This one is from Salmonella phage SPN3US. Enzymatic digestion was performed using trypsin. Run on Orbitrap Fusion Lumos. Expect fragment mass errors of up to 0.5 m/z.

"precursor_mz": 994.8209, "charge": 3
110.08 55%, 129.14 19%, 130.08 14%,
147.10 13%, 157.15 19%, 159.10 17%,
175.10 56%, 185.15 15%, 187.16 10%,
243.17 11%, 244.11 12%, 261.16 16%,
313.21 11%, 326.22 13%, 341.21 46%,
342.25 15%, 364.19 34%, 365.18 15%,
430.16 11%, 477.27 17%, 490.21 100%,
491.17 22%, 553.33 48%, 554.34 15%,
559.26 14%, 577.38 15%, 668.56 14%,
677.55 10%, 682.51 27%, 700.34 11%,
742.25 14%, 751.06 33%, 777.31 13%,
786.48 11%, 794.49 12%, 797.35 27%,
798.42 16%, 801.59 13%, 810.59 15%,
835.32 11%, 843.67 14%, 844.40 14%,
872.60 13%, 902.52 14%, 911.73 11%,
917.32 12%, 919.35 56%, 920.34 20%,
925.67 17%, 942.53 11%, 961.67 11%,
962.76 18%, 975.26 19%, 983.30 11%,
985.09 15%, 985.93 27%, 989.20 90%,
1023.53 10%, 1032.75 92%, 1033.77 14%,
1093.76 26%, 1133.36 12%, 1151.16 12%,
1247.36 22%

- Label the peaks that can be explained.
    110.08 immonium H
  157.15 a2
  159.10 immonium W
  175.10 y1
  185.15 b2
  313.21 a3
  341.21 b3
  477.27 b8++
  490.21 y3
  491.17 y3 M+1
  553.33 b5
  554.34 b5 M+1
  577.38 b10++
  677.55 y16+++
  682.51 b12++
  751.06 b13++
  794.49 b14++
  797.35 b7
  798.42 b7 M+1
  810.59 y12++
  844.40 b15++
  919.35 y6
  920.34 y6 M+1
  925.67 b16++
  975.26 b17++
  1023.53 b18-H2O++
  1032.75 b18++
  1093.76 y17++
  1133.36 y8
  1151.16 y18++
  1247.36 b21++

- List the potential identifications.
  {"ALRPDEDRLSPLHSVYVDQWDWER": "99%"}

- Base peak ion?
  mz=490.21; ion=y3; description=the last 3 residues (WER), charge 1+